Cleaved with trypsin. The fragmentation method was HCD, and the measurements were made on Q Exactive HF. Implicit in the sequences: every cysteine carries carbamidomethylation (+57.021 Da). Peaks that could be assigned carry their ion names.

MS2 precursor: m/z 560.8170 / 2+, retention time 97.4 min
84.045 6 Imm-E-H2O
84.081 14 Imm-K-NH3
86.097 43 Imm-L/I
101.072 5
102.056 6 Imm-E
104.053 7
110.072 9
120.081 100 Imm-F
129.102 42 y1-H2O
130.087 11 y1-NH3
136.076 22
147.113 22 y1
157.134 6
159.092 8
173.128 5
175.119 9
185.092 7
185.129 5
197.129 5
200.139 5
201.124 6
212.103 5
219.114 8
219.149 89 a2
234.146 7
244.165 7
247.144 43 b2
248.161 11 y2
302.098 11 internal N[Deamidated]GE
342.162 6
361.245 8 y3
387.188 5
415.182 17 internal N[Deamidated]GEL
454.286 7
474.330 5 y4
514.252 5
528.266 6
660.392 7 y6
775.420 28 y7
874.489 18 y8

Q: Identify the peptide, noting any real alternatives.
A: VFVN[Deamidated]GELITK [very strong]